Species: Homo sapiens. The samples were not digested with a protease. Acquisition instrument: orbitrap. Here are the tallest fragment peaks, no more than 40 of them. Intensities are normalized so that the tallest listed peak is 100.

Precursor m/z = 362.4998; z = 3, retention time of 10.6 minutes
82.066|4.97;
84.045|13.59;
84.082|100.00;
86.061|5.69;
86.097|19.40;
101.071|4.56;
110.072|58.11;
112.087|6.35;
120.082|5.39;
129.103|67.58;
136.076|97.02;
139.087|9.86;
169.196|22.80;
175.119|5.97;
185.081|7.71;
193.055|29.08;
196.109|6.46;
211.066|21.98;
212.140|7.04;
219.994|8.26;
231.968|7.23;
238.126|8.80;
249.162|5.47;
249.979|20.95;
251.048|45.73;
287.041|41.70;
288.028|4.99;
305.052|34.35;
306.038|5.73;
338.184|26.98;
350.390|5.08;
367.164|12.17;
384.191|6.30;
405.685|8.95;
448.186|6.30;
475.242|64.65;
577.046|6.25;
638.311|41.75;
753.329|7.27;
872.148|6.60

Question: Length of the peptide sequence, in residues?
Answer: It has 8 residues.

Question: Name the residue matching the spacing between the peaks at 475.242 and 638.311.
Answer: Measured gap 163.069 versus residue mass 163.063: a match to tyrosine (Y).

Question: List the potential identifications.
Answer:
#1 M(ox)KGDYHRY	98%

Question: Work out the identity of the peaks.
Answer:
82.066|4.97 none;
84.045|13.59 none;
84.082|100.00 Imm-K-NH3;
86.061|5.69 none;
86.097|19.40 none;
101.071|4.56 none;
110.072|58.11 Imm-H;
112.087|6.35 Imm-R-NH3;
120.082|5.39 none;
129.103|67.58 none;
136.076|97.02 Imm-Y;
139.087|9.86 none;
169.196|22.80 none;
175.119|5.97 none;
185.081|7.71 none;
193.055|29.08 none;
196.109|6.46 none;
211.066|21.98 none;
212.140|7.04 b2-CH4SO;
219.994|8.26 none;
231.968|7.23 none;
238.126|8.80 y3^2+;
249.162|5.47 none;
249.979|20.95 none;
251.048|45.73 none;
287.041|41.70 none;
288.028|4.99 none;
305.052|34.35 none;
306.038|5.73 none;
338.184|26.98 y2;
350.390|5.08 none;
367.164|12.17 none;
384.191|6.30 b4-CH4SO;
405.685|8.95 y6^2+;
448.186|6.30 b4;
475.242|64.65 y3;
577.046|6.25 none;
638.311|41.75 y4;
753.329|7.27 y5;
872.148|6.60 none

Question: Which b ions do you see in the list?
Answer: b4.

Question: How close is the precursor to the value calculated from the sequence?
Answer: The mass error is +1.4 ppm, as the calculated m/z is 362.4993.

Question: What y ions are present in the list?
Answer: y2, y3, y4, y5 and y6.

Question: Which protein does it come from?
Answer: 14-3-3 protein epsilon (YWHAE, P62258), residues 124 to 131.